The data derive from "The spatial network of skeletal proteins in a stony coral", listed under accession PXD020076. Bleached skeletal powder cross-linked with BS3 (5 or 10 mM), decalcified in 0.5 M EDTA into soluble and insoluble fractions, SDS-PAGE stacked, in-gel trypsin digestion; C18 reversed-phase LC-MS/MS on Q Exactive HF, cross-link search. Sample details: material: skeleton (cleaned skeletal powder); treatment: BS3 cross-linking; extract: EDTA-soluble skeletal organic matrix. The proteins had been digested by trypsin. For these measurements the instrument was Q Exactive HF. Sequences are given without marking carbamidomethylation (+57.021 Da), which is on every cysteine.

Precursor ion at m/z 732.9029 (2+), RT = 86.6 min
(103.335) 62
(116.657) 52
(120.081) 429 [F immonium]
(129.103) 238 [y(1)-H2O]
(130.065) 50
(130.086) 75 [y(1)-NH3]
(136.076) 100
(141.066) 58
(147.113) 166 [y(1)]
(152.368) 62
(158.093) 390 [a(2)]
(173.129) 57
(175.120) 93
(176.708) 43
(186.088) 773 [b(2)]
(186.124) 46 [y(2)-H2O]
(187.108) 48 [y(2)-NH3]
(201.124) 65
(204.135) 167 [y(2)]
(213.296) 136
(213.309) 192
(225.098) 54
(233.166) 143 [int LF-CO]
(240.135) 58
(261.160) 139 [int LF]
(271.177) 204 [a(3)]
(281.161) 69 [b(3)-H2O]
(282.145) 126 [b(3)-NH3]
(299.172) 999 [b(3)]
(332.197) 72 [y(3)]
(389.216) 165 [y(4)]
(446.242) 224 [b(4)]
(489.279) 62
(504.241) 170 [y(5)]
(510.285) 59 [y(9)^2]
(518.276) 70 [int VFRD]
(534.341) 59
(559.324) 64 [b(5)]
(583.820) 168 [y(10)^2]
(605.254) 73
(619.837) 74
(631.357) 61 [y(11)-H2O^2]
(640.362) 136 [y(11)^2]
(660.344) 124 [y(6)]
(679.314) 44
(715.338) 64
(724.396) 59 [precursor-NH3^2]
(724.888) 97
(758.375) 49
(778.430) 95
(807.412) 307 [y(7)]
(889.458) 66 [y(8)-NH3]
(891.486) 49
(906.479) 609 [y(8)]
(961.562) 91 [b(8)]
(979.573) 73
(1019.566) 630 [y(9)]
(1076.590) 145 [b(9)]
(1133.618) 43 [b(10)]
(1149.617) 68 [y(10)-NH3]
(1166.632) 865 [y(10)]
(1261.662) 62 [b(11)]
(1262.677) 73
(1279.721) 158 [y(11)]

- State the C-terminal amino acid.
  That is lysine (K).

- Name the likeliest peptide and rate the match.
  NALFIVFRDGQGK
Chance of being right: 0.99

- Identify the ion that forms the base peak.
  That peak, m/z 299.172, is b(3): the first 3 residues (NAL), charge 1+.

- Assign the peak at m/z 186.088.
  m/z 186.088 is b(2): the first 2 residues (NA), charge 1+.

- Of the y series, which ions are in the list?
  y1, y2, y3, y4, y5, y6, y7, y8, y9, y10 and y11.

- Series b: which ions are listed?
  b2, b3, b4, b5, b8, b9, b10 and b11.